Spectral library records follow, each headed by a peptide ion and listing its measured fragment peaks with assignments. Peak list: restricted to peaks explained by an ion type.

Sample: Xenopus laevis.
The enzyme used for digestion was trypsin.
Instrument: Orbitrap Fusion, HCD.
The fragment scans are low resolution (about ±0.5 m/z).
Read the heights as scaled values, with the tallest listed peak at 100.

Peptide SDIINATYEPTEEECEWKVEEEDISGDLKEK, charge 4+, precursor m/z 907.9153
[129.1] 12.1 (y(1)-18), [136.0] 18.0 (imm. Y), [272.2] 8.4 (b(5)^2), [288.2] 8.2 (a(3)), [316.1] 37.5 (b(3)), [389.2] 6.2 (y(7)^2), [404.3] 6.1 (y(3)), [429.2] 8.7 (b(4)),
[517.2] 12.5 (y(4)), [614.2] 11.3 (b(6)), [632.3] 9.4 (y(5)), [689.4] 12.5 (y(6)), [776.4] 16.9 (y(7)), [777.4] 10.3 (y(7) 13C), [875.1] 45.2 (y(22)^3), [889.4] 12.5 (y(8)),
[903.0] 14.6 (y(15)^2), [967.5] 11.5 (y(16)^2), [1083.6] 6.8 (y(18)^2), [1147.8] 10.0 (y(19)^2), [1244.7] 7.3 (y(11)-18), [1262.8] 9.3 (y(11) or y(21)^2), [1311.8] 47.4 (y(22)^2), [1312.6] 100.0 (b(22)^2),
[1376.3] 14.5 (y(23)^2), [1457.7] 9.6 (y(24)^2), [1490.7] 6.0 (y(13))
Reliability: very strong

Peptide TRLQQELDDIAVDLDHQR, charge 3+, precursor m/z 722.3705
[175.1] 10.2 (y(1)), [220.8] 5.2 (y(3)^2), [258.2] 7.1 (b(2)), [286.1] 6.6 (y(2)-17), [303.2] 8.0 (y(2)), [334.8] 11.9 (y(5)^2), [378.7] 13.7 (b(6)^2), [392.3] 13.5 (y(6)^2),
[435.3] 8.9 (b(7)^2), [440.2] 31.4 (y(3)), [477.3] 21.8 (y(8)^2), [492.7] 10.8 (b(8)^2), [499.2] 16.7 (b(4)), [534.2] 9.2 (y(9)^2), [541.3] 7.3 (b(9)-18^2), [550.3] 23.6 (b(9)^2),
[555.3] 22.4 (y(4)), [556.2] 7.1 (y(4) 13C), [627.3] 12.0 (b(5)), [668.3] 32.7 (y(5)), [669.4] 9.6 (y(5) 13C), [756.4] 31.4 (b(6)), [757.3] 10.8 (b(6) 13C), [783.3] 62.1 (y(6)),
[784.3] 19.6 (y(6) 13C), [852.3] 6.6 (b(7)-17), [869.4] 5.5 (b(7)), [882.4] 43.3 (y(7)), [883.3] 23.5 (y(7) 13C), [953.4] 62.7 (y(8)), [984.5] 15.5 (b(8)), [985.4] 8.0 (b(8) 13C),
[1081.5] 5.4 (b(9)-18), [1099.5] 100.0 (b(9)), [1100.5] 44.1 (b(9) 13C), [1181.6] 5.6 (y(10)), [1212.6] 10.9 (b(10)), [1213.6] 6.7 (b(10) 13C), [1283.6] 20.1 (b(11)), [1284.6] 9.7 (b(11) 13C),
[1296.7] 7.0 (y(11)), [1497.6] 5.3 (b(13))
Reliability: very strong

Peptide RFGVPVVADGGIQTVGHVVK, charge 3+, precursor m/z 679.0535
[129.2] 48.5 (a(1)), [147.1] 31.5 (y(1)), [279.2] 58.1 (b(5)^2), [460.3] 39.8 (b(4)), [482.3] 20.3 (y(4)), [499.8] 20.1 (b(10)^2), [539.3] 45.0 (y(5)), [540.2] 17.7 (y(5) 13C),
[638.4] 19.9 (y(6)), [656.4] 100.0 (b(6)), [657.4] 47.9 (b(6) 13C), [739.4] 36.9 (y(7)), [740.4] 21.8 (y(7) 13C), [755.3] 36.4 (b(7)), [826.5] 14.4 (b(8)), [850.5] 34.6 (y(8)-17),
[851.5] 16.5 (y(8)-17 13C), [867.5] 36.8 (y(8)), [895.9] 15.8 (b(18)^2), [1037.5] 17.6 (y(10)), [1055.4] 51.3 (b(11)), [1094.7] 15.8 (y(11)), [1168.6] 19.9 (b(12)), [1169.7] 9.5 (b(12) 13C),
[1209.7] 18.1 (y(12)), [1280.8] 12.8 (y(13)), [1281.8] 10.5 (y(13) 13C)
Reliability: very strong